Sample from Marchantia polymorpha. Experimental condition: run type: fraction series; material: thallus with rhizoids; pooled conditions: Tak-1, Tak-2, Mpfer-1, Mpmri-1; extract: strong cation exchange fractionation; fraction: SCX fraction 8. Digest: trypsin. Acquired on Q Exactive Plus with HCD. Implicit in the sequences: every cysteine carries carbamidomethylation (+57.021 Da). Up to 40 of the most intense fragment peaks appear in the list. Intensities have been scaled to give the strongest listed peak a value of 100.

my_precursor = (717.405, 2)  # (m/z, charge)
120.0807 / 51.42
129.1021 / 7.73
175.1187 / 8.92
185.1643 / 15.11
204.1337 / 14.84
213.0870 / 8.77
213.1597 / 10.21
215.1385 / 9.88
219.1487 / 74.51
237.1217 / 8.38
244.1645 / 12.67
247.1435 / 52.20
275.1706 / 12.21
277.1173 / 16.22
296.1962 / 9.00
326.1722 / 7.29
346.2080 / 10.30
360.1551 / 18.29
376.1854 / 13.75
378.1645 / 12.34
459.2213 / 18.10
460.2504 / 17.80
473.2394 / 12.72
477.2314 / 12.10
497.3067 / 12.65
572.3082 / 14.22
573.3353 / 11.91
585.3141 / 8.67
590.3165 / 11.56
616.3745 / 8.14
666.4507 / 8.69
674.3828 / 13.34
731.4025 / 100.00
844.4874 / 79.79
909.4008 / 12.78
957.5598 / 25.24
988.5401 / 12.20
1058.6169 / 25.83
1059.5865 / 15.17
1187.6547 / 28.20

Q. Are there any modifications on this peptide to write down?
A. None to report.

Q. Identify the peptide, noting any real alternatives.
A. VFETLLGTINAAGK, probability 99%

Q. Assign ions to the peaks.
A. 120.08 Imm-F | 129.10 y1-18 | 204.13 y2 | 215.14 internal TL | 219.15 a2 | 247.14 b2 | 275.17 y3 | 277.12 internal FE | 346.21 y4 | 360.16 internal FET-18 | 376.19 b3 | 378.16 internal FET | 459.22 b4-18 | 460.25 y5 | 477.23 b4 | 572.31 b5-18 | 573.34 y6 | 590.32 b5 | 674.38 y7 | 731.40 y8 | 844.49 y9 | 1058.62 y11 | 1187.65 y12